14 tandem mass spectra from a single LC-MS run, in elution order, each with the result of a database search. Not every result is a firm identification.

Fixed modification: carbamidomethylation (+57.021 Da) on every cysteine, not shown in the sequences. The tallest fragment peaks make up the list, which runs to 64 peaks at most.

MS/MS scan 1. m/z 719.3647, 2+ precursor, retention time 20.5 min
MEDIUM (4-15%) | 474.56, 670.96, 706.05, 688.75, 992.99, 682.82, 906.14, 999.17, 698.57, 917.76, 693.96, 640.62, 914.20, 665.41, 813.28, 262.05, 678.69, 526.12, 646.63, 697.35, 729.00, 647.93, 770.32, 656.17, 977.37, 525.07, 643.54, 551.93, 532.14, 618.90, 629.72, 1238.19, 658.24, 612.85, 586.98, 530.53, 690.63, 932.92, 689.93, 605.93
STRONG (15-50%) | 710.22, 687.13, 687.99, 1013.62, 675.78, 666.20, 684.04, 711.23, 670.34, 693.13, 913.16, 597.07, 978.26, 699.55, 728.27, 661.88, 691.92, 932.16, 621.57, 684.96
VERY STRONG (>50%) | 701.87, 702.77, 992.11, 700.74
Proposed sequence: [Gln->pyro-Glu]-QRQEGQPVSQAAR
Assignment confidence: strong
Monoisotopic mass: 1436.7120 Da
Precursor error: +2.0 ppm
Intensity explained: 8%
Cleavages seen: 3 of 12
Precursor neutral mass: 1436.715 Da
Ions assigned: b4 = 525.07, y5 = 532.14, b6-NH3 = 693.13, b6-NH3 M+1 = 693.96, y7 = 728.27, y9 = 913.16, y9 M+1 = 914.20

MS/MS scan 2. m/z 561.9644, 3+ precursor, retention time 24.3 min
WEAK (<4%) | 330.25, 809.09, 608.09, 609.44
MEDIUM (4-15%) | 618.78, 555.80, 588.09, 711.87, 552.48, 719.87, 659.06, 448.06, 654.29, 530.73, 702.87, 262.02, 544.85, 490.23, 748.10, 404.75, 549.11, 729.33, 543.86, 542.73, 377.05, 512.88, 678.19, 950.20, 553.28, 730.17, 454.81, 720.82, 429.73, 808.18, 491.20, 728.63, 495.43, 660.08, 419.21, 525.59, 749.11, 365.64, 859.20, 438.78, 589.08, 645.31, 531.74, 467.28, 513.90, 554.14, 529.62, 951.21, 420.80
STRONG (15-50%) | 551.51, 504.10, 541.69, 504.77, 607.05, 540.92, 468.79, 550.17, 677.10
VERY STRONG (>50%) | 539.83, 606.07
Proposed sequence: KVPVGGQAAQAAGTADSR
Assignment confidence: very strong
Monoisotopic mass: 1682.8700 Da
Precursor error: +0.8 ppm
Intensity explained: 57%
Cleavages seen: 9 of 17
Precursor neutral mass: 1682.871 Da
Ions assigned: y2 = 262.02, y3 = 377.05, b9^2+ = 404.75, y9^2+ = 438.78, y4 = 448.06, b10^2+ = 468.79, b11^2+ = 504.10, b12-H2O^2+ = 530.73, b12^2+ = 539.83, y5 = 549.11, precursor-H2O^3+ = 555.80, y6-H2O = 588.09, y6 = 606.07, y6 M+1 = 607.05, b14^2+ = 618.78, b15^2+ = 654.29, y7 = 677.10, y7 M+1 = 678.19, b16-H2O^2+ = 702.87, b16^2+ = 711.87, y16-H2O^2+ = 719.87, y16^2+ = 729.33, y8 = 748.10, y8 M+1 = 749.11, b9 = 808.18, b9 M+1 = 809.09

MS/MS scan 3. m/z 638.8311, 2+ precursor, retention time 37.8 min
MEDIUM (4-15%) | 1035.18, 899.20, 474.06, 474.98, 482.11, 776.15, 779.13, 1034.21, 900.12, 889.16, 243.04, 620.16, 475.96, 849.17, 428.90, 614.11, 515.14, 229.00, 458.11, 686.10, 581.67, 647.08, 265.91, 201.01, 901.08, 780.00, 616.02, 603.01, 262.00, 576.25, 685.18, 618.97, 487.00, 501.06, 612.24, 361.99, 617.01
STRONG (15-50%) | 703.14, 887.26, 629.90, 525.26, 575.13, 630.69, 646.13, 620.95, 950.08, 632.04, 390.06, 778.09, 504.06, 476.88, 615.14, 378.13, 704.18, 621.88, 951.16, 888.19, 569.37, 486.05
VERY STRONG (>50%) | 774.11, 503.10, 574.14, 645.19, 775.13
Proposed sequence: GGQFLEAPVSGSK
Assignment confidence: very strong
Monoisotopic mass: 1275.6459 Da
Precursor error: +1.4 ppm
Intensity explained: 62%
Cleavages seen: 7 of 12
Precursor neutral mass: 1275.648 Da
Ions assigned: b3 = 243.04, a4 = 361.99, y4 = 378.13, b4 = 390.06, b5-NH3 = 486.05, b5 = 503.10, b5 M+1 = 504.06, y6 = 574.14, y6 M+1 = 575.13, y11^2+ = 581.67, b6-H2O = 614.11, b6-NH3 = 615.14, b6-NH3 M+1 = 616.02, precursor-H2O^2+ = 629.90, b6 = 632.04, y7 = 645.19, y7 M+1 = 646.13, b7-H2O = 685.18, b7-NH3 = 686.10, b7 = 703.14, b7 M+1 = 704.18, y8 = 774.11, y8 M+1 = 775.13, y9 = 887.26, y9 M+1 = 888.19, b9 = 899.20, y10 = 1034.21

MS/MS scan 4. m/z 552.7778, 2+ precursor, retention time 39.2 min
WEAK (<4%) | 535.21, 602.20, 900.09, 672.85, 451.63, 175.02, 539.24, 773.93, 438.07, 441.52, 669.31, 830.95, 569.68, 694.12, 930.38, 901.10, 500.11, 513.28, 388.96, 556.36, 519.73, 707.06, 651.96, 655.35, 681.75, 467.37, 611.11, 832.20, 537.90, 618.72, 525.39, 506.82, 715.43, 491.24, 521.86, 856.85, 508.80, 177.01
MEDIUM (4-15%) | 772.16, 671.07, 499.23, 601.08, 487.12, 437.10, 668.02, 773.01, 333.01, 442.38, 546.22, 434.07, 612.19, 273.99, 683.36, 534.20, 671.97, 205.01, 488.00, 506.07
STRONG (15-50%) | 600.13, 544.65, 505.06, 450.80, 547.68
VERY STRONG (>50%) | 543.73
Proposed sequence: GFQTAYYVR
Assignment confidence: very strong
Monoisotopic mass: 1103.5400 Da
Precursor error: +1.0 ppm
Intensity explained: 63%
Cleavages seen: 7 of 8
Precursor neutral mass: 1103.541 Da
Ions assigned: y1 = 175.02, b2 = 205.01, y2 = 273.99, b3 = 333.01, b4 = 434.07, y3 = 437.10, y3 M+1 = 438.07, y7^2+ = 450.80, b5-H2O = 487.12, b5 = 505.06, b5 M+1 = 506.07, precursor-H2O^2+ = 543.73, y4 = 600.13, y4 M+1 = 601.08, b6 = 668.02, y5 = 671.07, y5 M+1 = 671.97, y6 = 772.16, y6 M+1 = 773.01, b8 = 930.38

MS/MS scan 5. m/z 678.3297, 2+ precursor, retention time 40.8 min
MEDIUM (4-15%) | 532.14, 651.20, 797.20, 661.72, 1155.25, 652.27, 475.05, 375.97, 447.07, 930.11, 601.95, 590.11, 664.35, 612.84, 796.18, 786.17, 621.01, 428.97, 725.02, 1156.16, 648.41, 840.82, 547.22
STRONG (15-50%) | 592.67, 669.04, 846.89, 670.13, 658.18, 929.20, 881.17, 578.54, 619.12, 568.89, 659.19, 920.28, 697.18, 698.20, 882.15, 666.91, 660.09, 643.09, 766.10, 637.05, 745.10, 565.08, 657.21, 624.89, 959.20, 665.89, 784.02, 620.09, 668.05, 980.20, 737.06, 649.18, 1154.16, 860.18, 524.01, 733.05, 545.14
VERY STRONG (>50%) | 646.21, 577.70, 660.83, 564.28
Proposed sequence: VEM[Oxidation]VDFSGGGITK
Assignment confidence: very strong
Monoisotopic mass: 1354.6439 Da
Precursor error: +0.7 ppm
Intensity explained: 21%
Cleavages seen: 5 of 12
Precursor neutral mass: 1354.645 Da
Ions assigned: b3 = 375.97, a4 = 447.07, b4 or y5 = 475.05, y6 = 532.14, y11^2+ = 564.28, b5 = 590.11, y7 = 619.12, precursor-H2O^2+ = 669.04, b6 = 737.06, y8 = 766.10, y9 or b8 = 881.17, b9-H2O = 920.28, y10 = 980.20

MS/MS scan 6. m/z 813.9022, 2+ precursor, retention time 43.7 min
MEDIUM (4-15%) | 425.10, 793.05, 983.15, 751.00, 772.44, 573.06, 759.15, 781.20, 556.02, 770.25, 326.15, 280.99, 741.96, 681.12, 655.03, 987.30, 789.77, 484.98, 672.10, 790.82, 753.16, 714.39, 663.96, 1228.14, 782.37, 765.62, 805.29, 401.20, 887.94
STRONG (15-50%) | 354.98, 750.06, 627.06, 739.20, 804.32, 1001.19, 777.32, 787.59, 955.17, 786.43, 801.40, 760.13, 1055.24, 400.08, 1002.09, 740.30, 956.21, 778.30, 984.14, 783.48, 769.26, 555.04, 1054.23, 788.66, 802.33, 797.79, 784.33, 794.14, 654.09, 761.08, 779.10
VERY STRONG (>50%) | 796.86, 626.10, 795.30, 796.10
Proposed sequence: EETNVVSELPEPQR
Assignment confidence: strong
Monoisotopic mass: 1625.7897 Da
Precursor error: +0.1 ppm
Intensity explained: 28%
Cleavages seen: 6 of 13
Precursor neutral mass: 1625.790 Da
Ions assigned: y3 = 400.08, b5-H2O = 555.04, b5 = 573.06, y5 = 626.10, y5 M+1 = 627.06, b6-H2O = 654.09, b6 = 672.10, y6 = 739.20, y6 M+1 = 740.30, b7 = 759.15, y8 = 955.17, b9 = 1001.19, b9 M+1 = 1002.09, y9 = 1054.23

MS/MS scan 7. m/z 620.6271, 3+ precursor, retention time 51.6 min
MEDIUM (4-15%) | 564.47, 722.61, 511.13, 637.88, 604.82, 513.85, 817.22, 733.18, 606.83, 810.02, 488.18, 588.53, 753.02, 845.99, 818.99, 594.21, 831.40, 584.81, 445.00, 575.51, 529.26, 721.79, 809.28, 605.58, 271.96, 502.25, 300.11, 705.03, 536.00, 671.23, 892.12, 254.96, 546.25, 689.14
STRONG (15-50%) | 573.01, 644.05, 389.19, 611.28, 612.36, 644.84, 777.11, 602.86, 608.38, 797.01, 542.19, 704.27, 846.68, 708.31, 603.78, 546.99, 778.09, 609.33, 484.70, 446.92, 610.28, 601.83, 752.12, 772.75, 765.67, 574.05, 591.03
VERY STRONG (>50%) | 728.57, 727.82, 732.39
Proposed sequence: SDIEQGPQIDPEQFEK
Assignment confidence: strong
Monoisotopic mass: 1858.8585 Da
Precursor error: +0.5 ppm
Intensity explained: 23%
Cleavages seen: 5 of 15
Precursor neutral mass: 1858.859 Da
Ions assigned: y6^2+ = 389.19, b4 = 445.00, b9^2+ = 484.70, b10^2+ = 542.19, b5 = 573.01, b5 M+1 = 574.05, y11^2+ = 644.05, y12^2+ = 708.31, y13^2+ = 772.75, y6 = 777.11, y6 M+1 = 778.09, y7 = 892.12

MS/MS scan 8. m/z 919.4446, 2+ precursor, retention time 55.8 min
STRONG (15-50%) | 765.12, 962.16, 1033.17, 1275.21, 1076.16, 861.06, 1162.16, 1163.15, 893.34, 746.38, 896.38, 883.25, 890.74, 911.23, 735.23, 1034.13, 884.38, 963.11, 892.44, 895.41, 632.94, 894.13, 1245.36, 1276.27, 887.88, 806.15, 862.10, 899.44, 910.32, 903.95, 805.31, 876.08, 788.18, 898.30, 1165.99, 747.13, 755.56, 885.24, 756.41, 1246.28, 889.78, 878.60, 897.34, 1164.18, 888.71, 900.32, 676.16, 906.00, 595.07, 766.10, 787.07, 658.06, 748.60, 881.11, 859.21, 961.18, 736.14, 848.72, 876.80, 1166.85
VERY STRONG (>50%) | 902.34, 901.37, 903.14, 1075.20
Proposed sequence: FTNSLLEATDLNEDQK
Assignment confidence: strong
Monoisotopic mass: 1836.8741 Da
Precursor error: +0.3 ppm
Intensity explained: 30%
Cleavages seen: 6 of 15
Precursor neutral mass: 1836.875 Da
Ions assigned: y5 = 632.94, b6-H2O = 658.06, b6 = 676.16, b7-H2O = 787.07, b7-NH3 = 788.18, b7 = 805.31, b8-NH3 = 859.21, y7 = 861.06, y7 M+1 = 862.10, b8 = 876.08, precursor-H2O^2+ = 910.32, y8 = 962.16, y8 M+1 = 963.11, y9 = 1033.17, y9 M+1 = 1034.13, y10 = 1162.16, y10 M+1 = 1163.15, y11 = 1275.21, y11 M+1 = 1276.27

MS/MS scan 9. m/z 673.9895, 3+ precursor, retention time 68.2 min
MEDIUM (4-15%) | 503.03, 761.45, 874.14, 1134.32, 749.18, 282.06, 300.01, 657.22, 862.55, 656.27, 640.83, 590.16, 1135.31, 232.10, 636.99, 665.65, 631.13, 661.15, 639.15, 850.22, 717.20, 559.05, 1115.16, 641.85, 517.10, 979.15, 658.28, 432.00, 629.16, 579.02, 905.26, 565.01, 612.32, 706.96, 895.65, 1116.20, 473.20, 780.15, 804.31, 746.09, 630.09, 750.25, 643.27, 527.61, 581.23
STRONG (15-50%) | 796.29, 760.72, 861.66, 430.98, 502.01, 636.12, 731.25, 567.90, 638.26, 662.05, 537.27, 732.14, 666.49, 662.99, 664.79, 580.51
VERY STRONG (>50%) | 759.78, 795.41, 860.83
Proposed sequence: [Acetyl]-GSLMAGWDSPVKDPNFEK
Assignment confidence: strong
Monoisotopic mass: 2018.9408 Da
Precursor error: +2.9 ppm
Intensity explained: 46%
Cleavages seen: 7 of 17
Precursor neutral mass: 2018.947 Da
Ions assigned: b3-H2O = 282.06, b3 = 300.01, b4 = 430.98, b4 M+1 = 432.00, b5 = 502.01, y4 or y9^2+ = 537.27, b6 = 559.05, y10^2+ = 580.51, y11-H2O^2+ = 629.16, b12^2+ = 636.12, y11^2+ = 638.26, a7 = 717.20, y12^2+ or y6-H2O = 731.25, y6 = 749.18, y6 M+1 = 750.25, y13^2+ = 759.78, y14^2+ = 795.41, y15^2+ = 860.83

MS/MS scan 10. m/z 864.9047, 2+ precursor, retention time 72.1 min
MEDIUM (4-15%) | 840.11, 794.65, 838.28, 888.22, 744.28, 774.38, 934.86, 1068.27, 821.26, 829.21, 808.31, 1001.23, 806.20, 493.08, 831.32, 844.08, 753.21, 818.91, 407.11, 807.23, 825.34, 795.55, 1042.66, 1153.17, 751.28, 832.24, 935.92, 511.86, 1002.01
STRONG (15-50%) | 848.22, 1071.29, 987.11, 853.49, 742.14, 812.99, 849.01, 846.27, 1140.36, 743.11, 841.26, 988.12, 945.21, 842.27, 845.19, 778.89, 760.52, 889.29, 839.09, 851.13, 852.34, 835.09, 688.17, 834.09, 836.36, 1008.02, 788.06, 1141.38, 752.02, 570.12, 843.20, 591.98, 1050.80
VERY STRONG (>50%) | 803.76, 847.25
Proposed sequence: [Acetyl]-AISSEEEQAGDYLFK
Assignment confidence: weak
Lower-ranked matches: RGNGAGTCDIEERHR with an M+1 precursor [very weak]
Precursor neutral mass: 1727.795 Da
Ions assigned (first sequence): y3 = 407.11, b5-H2O = 511.86, y4 = 570.12, y6 = 742.14, b7 = 788.06, y14^2+ = 808.31, y7 = 812.99, b9 = 987.11, b9 M+1 = 988.12

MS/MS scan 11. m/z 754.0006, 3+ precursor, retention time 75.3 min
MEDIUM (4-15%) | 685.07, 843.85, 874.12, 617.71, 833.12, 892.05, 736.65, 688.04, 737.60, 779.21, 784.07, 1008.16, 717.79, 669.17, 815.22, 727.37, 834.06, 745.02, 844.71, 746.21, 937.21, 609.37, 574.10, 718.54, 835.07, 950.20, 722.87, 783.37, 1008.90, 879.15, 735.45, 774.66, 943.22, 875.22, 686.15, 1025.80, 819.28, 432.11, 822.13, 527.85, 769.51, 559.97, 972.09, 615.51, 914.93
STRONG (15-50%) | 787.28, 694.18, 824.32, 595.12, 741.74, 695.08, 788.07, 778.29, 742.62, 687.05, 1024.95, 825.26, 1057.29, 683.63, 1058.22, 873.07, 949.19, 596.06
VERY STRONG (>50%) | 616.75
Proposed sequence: GADGSWLWCTTDDTVYDAVK
Assignment confidence: strong
Monoisotopic mass: 2258.9790 Da
Precursor error: +0.4 ppm
Intensity explained: 40%
Cleavages seen: 7 of 19
Precursor neutral mass: 2258.980 Da
Ions assigned: y4 = 432.11, b6 = 574.10, y5 = 595.12, y5 M+1 = 596.06, b7-H2O = 669.17, b7 = 687.05, b7 M+1 = 688.04, y6 = 694.18, y6 M+1 = 695.08, y7-NH3 or y13-H2O^2+ = 778.29, b14^2+ = 784.07, y13^2+ = 787.28, b15-H2O^2+ = 824.32, b15^2+ = 833.12, y14^2+ = 843.85, b8 = 873.07, b16^2+ = 914.93, y17^2+ = 1008.90, b19^2+ or y18-H2O^2+ = 1057.29

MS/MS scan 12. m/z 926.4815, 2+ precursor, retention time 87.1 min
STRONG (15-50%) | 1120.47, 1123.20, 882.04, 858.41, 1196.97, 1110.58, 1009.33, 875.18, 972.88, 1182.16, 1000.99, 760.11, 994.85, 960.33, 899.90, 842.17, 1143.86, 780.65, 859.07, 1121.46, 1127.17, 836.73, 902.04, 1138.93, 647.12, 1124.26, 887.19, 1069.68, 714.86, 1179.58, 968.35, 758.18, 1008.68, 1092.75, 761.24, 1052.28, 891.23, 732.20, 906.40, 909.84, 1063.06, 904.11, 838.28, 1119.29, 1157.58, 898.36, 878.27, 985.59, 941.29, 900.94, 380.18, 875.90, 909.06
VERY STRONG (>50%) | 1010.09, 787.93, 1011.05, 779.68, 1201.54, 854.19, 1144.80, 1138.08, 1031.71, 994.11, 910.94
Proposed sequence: TQSWLLISYLDEDLR
Assignment confidence: strong
Monoisotopic mass: 1850.9414 Da
Precursor error: +3.8 ppm
Intensity explained: 17%
Cleavages seen: 5 of 14
Precursor neutral mass: 1850.948 Da
Ions assigned: y5 = 647.12, y6 = 760.11, y6 M+1 = 761.24, b7 = 842.17, y14^2+ = 875.90, y8 = 1010.09, y8 M+1 = 1011.05, y9 = 1123.20, y9 M+1 = 1124.26

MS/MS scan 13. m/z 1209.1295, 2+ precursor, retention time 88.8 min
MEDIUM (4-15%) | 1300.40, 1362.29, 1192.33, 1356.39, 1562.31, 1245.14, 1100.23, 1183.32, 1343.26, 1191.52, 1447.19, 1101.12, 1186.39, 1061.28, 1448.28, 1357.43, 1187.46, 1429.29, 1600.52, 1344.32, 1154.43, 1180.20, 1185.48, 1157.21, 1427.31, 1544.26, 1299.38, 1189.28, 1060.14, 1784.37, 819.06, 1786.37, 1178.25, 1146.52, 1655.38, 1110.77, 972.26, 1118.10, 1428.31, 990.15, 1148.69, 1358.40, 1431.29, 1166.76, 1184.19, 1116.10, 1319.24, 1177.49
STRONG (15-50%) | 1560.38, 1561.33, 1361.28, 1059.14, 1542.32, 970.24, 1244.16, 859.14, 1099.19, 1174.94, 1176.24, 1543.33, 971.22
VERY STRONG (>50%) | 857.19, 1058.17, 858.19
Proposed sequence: LGFDTVELDAGSLEIPEETLLR
Assignment confidence: strong
Monoisotopic mass: 2416.2373 Da
Precursor error: +2.9 ppm
Intensity explained: 43%
Cleavages seen: 6 of 21
Precursor neutral mass: 2416.244 Da
Ions assigned: y7 = 857.19, y7 M+1 = 858.19, y8 = 970.24, y8 M+1 = 971.22, b9 = 990.15, b10 = 1061.28, y9 = 1099.19, b11 = 1118.10, y11 = 1299.38, b13-H2O = 1300.40, y12 = 1356.39, y12 M+1 = 1357.43, y13 = 1427.31, y13 M+1 = 1428.31, b14-H2O = 1429.29, y14 or b15-H2O = 1542.32, b15 = 1560.38, b15 M+1 = 1561.33

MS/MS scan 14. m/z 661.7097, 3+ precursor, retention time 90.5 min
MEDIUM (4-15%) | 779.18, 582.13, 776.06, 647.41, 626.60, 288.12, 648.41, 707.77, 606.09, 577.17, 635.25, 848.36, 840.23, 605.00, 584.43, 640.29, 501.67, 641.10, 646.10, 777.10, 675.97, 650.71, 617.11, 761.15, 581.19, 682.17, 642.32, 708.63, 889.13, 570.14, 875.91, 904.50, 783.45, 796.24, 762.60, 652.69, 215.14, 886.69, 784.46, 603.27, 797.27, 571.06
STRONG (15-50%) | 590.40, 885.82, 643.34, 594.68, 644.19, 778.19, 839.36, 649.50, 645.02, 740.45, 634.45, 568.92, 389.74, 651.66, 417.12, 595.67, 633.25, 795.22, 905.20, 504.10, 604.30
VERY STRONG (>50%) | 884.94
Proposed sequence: LTPSGLLLSVLQQESEIR
Assignment confidence: very strong
Monoisotopic mass: 1982.1048 Da
Precursor error: +1.2 ppm
Intensity explained: 32%
Cleavages seen: 11 of 17
Precursor neutral mass: 1982.107 Da
Ions assigned: b2 = 215.14, y2 = 288.12, y3 = 417.12, y4 = 504.10, y10^2+ = 594.68, y5 = 633.25, b13^2+ = 675.97, b7 = 682.17, y12^2+ = 707.77, b14^2+ = 740.45, y6 = 761.15, b8 = 795.22, b8 M+1 = 796.24, b16^2+ = 848.36, y16^2+ = 884.94, y7 = 889.13, b17^2+ = 905.20

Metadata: Cleaved with trypsin. Acquired with CID fragmentation. Fragment m/z values are accurate only to about 0.5.